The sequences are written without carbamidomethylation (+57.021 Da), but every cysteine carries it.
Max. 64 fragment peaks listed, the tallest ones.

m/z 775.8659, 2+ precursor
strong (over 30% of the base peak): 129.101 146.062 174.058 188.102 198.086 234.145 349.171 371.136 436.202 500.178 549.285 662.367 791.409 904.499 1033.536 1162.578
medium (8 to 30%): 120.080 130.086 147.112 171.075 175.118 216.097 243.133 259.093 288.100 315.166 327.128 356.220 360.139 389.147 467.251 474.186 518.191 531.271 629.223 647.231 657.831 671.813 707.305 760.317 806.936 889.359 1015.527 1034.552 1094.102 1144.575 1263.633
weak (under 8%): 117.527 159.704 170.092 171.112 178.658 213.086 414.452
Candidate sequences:
1. (ac)-MNTEELELLSDSK - 0.99
Chemical formula: C64H107N15O27S
Precursor error: -0.6 ppm
Backbone bonds with an ion: 12 of 12
Protein: Protein DOP1A (DOP1A, Q5JWR5)
Residues: 1-13
Species: Homo sapiens
Precursor neutral mass: 1549.717 Da
Stretches of unproven order: none
Peak identities: 147.112 (y1+); 234.145 (y2+); 349.171 (y3+); 436.202 (y4+); 549.285 (y5+); 662.367 (y6+); 791.409 (y7+); 904.499 (y8+); 1033.536 (y9+); 1162.578 (y10+); 1263.633 (y11+); 174.058 (b1+); 288.100 (b2+); 389.147 (b3+); 518.191 (b4+); 647.231 (b5+); 760.317 (b6+); 889.359 (b7+); 129.101 (y1-H2O+); 130.086 (y1-NH3+); 531.271 (y5-H2O+); 1015.527 (y9-H2O+); 1144.575 (y10-H2O+); 371.136 (b3-H2O+); 500.178 (b4-H2O+); 629.223 (b5-H2O+); 146.062 (a1+); 188.102 (NT-CO internal); 198.086 (NT-H2O internal); 216.097 (NT internal); 243.133 (EL internal); 259.093 (EE internal); 356.220 (LEL internal); 360.139 (TEE internal); 474.186 (NTEE internal); 1034.552 (y9+ 13C)

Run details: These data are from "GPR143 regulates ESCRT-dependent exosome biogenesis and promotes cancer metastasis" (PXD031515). This one is from Homo sapiens. The instrument in this experiment was Q Exactive.